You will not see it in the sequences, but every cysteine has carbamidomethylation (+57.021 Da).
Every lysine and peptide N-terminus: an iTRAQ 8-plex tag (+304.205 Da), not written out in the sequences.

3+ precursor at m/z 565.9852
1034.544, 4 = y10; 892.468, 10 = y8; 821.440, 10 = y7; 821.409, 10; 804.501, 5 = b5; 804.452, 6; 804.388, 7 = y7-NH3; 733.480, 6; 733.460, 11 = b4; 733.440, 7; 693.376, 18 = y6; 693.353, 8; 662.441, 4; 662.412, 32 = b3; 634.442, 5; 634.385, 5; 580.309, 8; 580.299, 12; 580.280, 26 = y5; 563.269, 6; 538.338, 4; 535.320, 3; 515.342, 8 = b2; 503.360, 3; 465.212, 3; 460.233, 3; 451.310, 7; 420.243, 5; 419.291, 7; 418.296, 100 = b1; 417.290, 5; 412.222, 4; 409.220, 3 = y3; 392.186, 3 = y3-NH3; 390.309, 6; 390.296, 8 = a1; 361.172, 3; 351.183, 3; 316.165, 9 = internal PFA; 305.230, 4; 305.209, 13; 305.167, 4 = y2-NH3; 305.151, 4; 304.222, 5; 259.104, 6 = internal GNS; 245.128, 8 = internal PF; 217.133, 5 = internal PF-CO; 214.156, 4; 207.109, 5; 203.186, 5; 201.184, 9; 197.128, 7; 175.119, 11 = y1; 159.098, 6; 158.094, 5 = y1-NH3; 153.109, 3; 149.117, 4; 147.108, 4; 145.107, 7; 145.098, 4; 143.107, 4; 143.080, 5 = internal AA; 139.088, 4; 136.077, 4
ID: LPFAAAQIGNSFR [99%]
Modified residues: only the fixed ones; Chemical formula: C71[13C]7H122N21[15N]O20; Measured neutral mass: 1694.934 Da; Order taken from the database: G9-N10, S11-F12

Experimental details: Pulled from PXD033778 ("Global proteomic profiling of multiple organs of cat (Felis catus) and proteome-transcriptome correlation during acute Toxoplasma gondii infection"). The origin of the sample is Felis catus. Sample conditions: time: 7 days post-infection. Proteins were cut into peptides with trypsin. Tandem mass spectra were obtained on TripleTOF 5600.